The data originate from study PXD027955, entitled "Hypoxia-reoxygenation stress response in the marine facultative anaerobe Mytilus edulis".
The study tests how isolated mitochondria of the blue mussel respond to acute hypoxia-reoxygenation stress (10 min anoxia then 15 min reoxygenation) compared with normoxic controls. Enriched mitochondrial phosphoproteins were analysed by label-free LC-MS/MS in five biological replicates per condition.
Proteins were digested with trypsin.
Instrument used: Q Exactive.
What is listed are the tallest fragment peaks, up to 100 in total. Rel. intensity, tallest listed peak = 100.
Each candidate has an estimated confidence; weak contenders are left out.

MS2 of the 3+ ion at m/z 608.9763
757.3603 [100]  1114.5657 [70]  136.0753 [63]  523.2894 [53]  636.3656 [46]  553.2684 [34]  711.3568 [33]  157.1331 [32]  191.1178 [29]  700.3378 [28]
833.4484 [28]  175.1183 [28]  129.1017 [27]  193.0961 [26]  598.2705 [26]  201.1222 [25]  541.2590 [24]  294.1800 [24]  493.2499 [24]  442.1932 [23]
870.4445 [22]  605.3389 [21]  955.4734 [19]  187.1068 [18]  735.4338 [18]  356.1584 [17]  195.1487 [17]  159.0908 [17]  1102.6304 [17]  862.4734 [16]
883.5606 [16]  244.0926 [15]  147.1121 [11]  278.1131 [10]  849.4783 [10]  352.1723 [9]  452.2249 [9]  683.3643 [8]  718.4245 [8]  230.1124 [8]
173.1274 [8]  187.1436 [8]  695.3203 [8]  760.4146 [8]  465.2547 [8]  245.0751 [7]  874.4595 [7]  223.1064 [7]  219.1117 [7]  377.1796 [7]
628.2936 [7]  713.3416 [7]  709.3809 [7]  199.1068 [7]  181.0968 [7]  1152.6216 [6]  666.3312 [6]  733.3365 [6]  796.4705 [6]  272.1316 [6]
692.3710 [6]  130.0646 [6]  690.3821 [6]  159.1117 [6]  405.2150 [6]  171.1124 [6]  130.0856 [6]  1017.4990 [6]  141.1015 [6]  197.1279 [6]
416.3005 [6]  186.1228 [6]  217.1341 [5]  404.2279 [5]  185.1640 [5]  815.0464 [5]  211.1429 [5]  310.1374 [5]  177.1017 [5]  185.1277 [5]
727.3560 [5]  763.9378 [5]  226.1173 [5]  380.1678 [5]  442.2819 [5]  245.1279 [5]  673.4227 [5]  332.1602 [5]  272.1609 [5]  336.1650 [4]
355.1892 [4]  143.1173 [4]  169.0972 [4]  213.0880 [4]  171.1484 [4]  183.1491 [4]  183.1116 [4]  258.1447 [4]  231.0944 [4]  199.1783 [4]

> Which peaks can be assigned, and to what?
immonium Y (136.0753) | y1 (175.1183) | a2 (191.1178) | b2 (219.1117) | y2-NH3 (272.1316) | int AGNH (380.1678) | y3 (452.2249) | y4 (553.2684) | b6 (598.2705) | a7 (683.3643) | y5 (700.3378) | b7 (711.3568) | y6 (757.3603) | y7 (870.4445) | b9 (955.4734) | y9 (1114.5657)

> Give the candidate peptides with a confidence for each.
- AFAGNHLPFIGFTYNR	confident, 99%

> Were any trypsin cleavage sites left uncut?
Zero missed sites.

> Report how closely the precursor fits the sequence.
m/z (calc) = 608.9775; error = -2.0 ppm.

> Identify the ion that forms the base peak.
mz=757.3603; ion=y6; description=the last 6 residues (GFTYNR), charge 1+

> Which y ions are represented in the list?
y1, y3, y4, y5, y6, y7 and y9.